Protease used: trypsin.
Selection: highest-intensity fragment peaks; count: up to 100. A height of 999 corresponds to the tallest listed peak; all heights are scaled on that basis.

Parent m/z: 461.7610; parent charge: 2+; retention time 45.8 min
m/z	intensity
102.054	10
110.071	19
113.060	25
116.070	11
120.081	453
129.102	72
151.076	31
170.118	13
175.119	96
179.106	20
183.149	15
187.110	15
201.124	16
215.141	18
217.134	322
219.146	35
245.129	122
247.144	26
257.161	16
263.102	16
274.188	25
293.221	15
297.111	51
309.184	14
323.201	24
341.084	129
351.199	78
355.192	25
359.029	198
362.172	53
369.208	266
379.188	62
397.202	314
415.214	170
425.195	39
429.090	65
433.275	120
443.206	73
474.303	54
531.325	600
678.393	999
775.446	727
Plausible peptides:
1. FPFGSLVR (0.99)
Modifications: none
Elemental formula: C45H67N11O10
Precursor error: +0.2 ppm
Matched intensity: 63%
Backbone bonds with an ion: 6 of 7
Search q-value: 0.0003
Stretches of unproven order: S5-L6
Marked peaks: 120.081 is immonium F; 175.119 is y1; 201.124 is int SL; 217.134 is a2; 245.129 is b2; 257.161 is y2-NH3; 274.188 is y2; 474.303 is y4; 531.325 is y5; 678.393 is y6; 775.446 is y7